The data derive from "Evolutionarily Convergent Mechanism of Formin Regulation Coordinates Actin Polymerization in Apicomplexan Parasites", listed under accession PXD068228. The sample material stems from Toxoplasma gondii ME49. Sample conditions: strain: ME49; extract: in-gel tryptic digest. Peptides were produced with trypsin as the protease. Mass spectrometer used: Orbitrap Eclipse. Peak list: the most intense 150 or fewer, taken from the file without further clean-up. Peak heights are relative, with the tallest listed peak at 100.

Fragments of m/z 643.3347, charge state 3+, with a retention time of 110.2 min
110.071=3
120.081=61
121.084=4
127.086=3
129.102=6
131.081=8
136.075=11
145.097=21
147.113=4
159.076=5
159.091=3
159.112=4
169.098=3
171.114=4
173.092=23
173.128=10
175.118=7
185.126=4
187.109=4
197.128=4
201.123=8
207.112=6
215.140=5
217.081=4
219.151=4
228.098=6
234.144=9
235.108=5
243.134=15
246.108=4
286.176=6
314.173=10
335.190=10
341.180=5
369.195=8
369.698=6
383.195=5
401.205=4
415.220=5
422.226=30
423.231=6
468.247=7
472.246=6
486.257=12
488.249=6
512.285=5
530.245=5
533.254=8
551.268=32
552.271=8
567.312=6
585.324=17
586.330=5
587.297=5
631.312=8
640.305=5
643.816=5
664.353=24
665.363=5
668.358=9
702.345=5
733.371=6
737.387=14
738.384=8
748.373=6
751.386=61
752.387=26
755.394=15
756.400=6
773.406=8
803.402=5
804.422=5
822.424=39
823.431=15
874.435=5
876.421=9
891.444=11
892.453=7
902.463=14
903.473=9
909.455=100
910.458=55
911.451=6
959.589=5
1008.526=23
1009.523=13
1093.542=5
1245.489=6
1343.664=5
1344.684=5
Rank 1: TALEAVTSFVSASLESTSK
Match confidence: high, 99%
Modified residues: none; Formula: C83H138N20O32; Monoisotopic mass: 1926.9786 Da; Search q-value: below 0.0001; Protein's organism: Toxoplasma gondii; Precursor neutral mass: 1926.982 Da
Ions assigned:
147.11 → y1
234.14 → y2
335.19 → y3
422.23 → y4
551.27 → y5
664.35 → y6
751.39 → y7
822.42 → y8
909.46 → y9
1008.53 → y10
1343.66 → y13
173.09 → b2
286.18 → b3
415.22 → b4
486.26 → b5
585.32 → b6
773.41 → b8
129.10 → y1-H2O
533.25 → y5-H2O
733.37 → y7-H2O
891.44 → y9-H2O
468.25 → b5-H2O
567.31 → b6-H2O
668.36 → b7-H2O
755.39 → b8-H2O
902.46 → b9-H2O
145.10 → a2
131.08 → int(SA-CO)
159.08 → int(SA)
159.11 → int(VS-CO)
169.10 → int(VS-H2O)
171.11 → int(AV)
173.13 → int(VT-CO)
187.11 → int(VS)
201.12 → int(VT)
207.11 → int(SF-CO)
215.14 → int(LE-CO)
217.08 → int(ES)
228.10 → int(SAS-H2O)
235.11 → int(SF)
243.13 → int(LE)
246.11 → int(SAS)
314.17 → int(ALE)
401.21 → int(EAVT)
120.08 → F immonium
121.08 → F immonium isotope
423.23 → y4 isotope
552.27 → y5 isotope
586.33 → b6 isotope
752.39 → y7 isotope
756.40 → b8-H2O isotope
823.43 → y8 isotope
892.45 → y9-H2O isotope
903.47 → b9-H2O isotope
910.46 → y9 isotope
1009.52 → y10 isotope